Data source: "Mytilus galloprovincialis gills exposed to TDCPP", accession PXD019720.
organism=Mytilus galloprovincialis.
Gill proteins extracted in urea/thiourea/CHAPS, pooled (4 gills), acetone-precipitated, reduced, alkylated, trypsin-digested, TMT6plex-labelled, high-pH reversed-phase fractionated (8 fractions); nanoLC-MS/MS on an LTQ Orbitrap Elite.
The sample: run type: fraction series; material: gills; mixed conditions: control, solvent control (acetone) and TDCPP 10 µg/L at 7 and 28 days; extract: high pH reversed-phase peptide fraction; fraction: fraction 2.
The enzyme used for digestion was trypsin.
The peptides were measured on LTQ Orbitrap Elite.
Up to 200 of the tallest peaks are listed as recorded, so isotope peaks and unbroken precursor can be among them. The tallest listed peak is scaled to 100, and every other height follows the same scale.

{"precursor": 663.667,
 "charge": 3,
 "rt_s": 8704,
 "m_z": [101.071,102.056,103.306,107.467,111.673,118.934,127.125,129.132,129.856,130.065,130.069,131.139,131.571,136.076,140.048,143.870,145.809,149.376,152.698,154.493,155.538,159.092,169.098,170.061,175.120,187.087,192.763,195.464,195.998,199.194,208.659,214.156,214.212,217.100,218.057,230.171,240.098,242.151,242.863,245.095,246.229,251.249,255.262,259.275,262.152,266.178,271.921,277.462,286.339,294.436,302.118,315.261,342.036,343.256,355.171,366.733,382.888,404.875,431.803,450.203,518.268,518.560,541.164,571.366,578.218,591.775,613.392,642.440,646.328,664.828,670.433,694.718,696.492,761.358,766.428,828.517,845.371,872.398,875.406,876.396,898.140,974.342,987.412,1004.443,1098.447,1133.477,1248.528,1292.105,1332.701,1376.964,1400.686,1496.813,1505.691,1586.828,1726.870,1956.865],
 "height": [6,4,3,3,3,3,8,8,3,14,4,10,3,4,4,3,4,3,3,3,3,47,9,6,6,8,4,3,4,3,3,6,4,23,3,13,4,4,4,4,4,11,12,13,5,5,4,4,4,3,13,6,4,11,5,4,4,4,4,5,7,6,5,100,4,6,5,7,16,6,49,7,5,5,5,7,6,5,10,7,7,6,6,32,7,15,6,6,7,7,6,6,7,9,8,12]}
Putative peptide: [TMT6plex]-IIDVWEENDQQQSR, 0.99
Modifications: a TMT 6/10/11-plex tag on the N-terminus
Molecular formula: C82[13C]4H134N23[15N]O30
Theoretical neutral mass: 1987.9802 Da
Bonds covered: 11 of 13
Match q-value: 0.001
From protein: Serine/threonine-protein phosphatase 6 regulatory subunit 3 (MGAL_10B025671, A0A8B6H459)
Location: 425-438
Peak identities:
101.071 → immonium Q
102.056 → immonium E
127.125 → reporter ion
129.132 → reporter ion
131.139 → reporter ion
159.092 → immonium W
175.120 → y1
230.171 → intact tag
262.152 → y2
315.261 → a1
343.256 → b1
518.268 → y4
571.366 → b3
642.440 → a4
646.328 → y5
670.433 → b4
761.358 → y6
875.406 → y7
987.412 → y8-NH3
1004.443 → y8
1133.477 → y9